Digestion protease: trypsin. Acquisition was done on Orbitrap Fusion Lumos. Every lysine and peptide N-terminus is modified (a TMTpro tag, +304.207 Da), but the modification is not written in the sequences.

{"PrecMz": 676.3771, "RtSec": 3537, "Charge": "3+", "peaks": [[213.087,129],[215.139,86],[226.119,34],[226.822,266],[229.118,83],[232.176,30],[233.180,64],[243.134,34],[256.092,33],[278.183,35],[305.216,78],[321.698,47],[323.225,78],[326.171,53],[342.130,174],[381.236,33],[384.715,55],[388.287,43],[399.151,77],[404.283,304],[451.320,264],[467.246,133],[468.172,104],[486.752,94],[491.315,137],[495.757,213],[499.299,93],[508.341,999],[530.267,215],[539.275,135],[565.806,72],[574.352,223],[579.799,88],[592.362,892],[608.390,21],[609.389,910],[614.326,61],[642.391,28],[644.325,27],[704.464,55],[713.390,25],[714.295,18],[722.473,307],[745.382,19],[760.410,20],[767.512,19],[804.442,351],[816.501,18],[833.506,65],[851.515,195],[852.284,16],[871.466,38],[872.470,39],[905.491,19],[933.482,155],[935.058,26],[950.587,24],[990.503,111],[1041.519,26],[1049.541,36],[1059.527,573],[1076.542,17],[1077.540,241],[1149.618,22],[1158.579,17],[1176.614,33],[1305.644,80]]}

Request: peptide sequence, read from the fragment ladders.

In neutral form, the 3+ precursor at m/z 676.3771 has a mass of 2026.109 Da.

Take water plus a proton (19.018) as the start and read the y series from the C-terminus:
y1 451.320: +432.302 = K(+304.21)
y2 508.341: +57.021 = G
y3 609.389: +101.048 = T
y4 722.473: +113.084 = L/I
y5 851.515: +129.042 = E
y6 950.587: +99.072 = V
Beyond the last y ion, up to the whole peptide (MH+): 1076.53 = an unassigned stretch

b ladder from the N-terminus, baseline proton = 1.007:
b1 404.283: +403.276 = V with the terminal +304.21
b2 491.315: +87.032 = S
b3 592.362: +101.047 = T
b5 804.442: +212.080 = possibly D + P (order not shown)
b6 933.482: +129.040 = perhaps E
b7 990.503: +57.021 = G
b8 1077.540: +87.037 = S
b9 1176.614: +99.074 = V
b10 1305.644: +129.030 = E

Sequence with mass gaps: VST(212.080 Da)(129.040 Da)GSVELTGK. L stands for leucine or isoleucine, which have the same mass.

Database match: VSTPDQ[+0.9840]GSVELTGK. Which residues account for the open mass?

PD weighs 212.080, for the gap of 212.080.
Q[+0.9840] weighs 129.043, for the gap of 129.040.
The peptide's calculated mass is 2026.108 Da.

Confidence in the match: 99%
Ions assigned: y1 +K = 451.32 | y2 +G = 508.34 | y3 +T = 609.39 | y4 +L = 722.47 | y5 +E = 851.52 | y6 +V = 950.59 | b1 +V = 404.28 | b2 +S = 491.32 | b3 +T = 592.36 | b5 +PD = 804.44 | b6 +Q[+0.9840] = 933.48 | b7 +G = 990.50 | b8 +S = 1077.54 | b9 +V = 1176.61 | b10 +E = 1305.64 | y4-H2O = 704.46 | y5-H2O = 833.51 | b3-H2O = 574.35 | b8-H2O = 1059.53 | a6 = 905.49 | a8 = 1049.54 | int PD = 213.09 | int LT = 215.14 | int VE = 229.12 | int EL = 243.13 | int PDQ[+0.9840] = 342.13 | int PDQ[+0.9840]G = 399.15 | tag ion = 305.22